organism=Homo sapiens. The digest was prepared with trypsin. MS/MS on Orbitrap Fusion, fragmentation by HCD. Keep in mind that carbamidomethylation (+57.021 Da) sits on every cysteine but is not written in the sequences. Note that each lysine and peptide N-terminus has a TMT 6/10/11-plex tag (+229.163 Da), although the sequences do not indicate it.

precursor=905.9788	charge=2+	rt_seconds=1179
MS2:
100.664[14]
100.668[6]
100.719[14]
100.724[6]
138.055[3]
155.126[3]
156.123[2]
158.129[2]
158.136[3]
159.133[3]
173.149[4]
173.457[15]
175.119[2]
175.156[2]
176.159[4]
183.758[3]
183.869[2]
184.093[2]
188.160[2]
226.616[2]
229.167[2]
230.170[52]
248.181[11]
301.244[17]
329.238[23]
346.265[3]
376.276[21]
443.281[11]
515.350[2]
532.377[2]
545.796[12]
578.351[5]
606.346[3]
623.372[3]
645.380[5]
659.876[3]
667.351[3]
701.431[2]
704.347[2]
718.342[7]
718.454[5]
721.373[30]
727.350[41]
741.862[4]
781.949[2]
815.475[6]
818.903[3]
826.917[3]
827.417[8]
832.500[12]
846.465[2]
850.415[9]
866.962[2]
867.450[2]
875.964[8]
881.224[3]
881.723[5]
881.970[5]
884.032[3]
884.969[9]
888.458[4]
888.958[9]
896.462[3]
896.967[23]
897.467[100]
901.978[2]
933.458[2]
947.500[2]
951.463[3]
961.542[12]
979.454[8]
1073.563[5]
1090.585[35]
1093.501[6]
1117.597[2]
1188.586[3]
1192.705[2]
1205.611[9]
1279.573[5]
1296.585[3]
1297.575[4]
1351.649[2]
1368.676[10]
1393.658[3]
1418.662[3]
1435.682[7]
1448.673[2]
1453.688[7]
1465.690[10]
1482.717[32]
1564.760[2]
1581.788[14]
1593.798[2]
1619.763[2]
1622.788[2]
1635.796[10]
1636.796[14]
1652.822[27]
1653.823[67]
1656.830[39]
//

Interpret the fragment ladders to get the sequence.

The neutral mass of the precursor (m/z 905.9788, 2+) is 1809.943 Da.

y series read C-terminus first; origin at water plus a proton (19.018):
y1 376.276: +357.258 = K(+229.16)
y2 532.377: +156.101 = R
y3 718.454: +186.077 = W
y4 832.500: +114.046 = N
y5 961.542: +129.042 = E
y6 1090.585: +129.043 = E
y7 1205.611: +115.026 = D
y8 1368.676: +163.065 = Y
y9 1482.717: +114.041 = N
Delta mass, final y ion to intact peptide (MH+): 328.23 = V with the terminal +229.16

Reading the b ions from the N-terminus, with a proton (1.007) as the start:
b1 329.238: +328.231 = V with the terminal +229.16
b2 443.281: +114.043 = N
b3 606.346: +163.065 = Y
b4 721.373: +115.027 = D
b5 850.415: +129.042 = E
b6 979.454: +129.039 = E
b7 1093.501: +114.047 = N
b8 1279.573: +186.072 = W
b9 1435.682: +156.109 = R
Remainder from the last b ion to MH+ minus water: 357.26 = K(+229.16)

Sequence matched: VNYDEENWRK (theoretical mass 1809.942 Da).

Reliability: 0.99
Fragment annotation: 897.467 prec-NH3++, 230.170 intact tag, 1090.585 y6, 1482.717 y9, 721.373 b4, 896.967 prec-H2O++, 329.238 b1, 376.276 y1, 301.244 a1, 832.500 y4, 961.542 y5, 545.796 y6++, 443.281 b2, 1368.676 y8, 1465.690 y9-NH3, 850.415 b5, 1205.611 y7, 979.454 b6, 1435.682 b9, 718.342 b9++, 815.475 y4-NH3, 1093.501 b7, 1073.563 y6-NH3, 718.454 y3, 578.351 a3, 1279.573 b8, 741.862 y9++, 951.463 a6, 1188.586 y7-NH3, 606.346 b3, 1418.662 b9-NH3, 515.350 y2-NH3, 704.347 b4-NH3, 1351.649 y8-NH3, 701.431 y3-NH3, 532.377 y2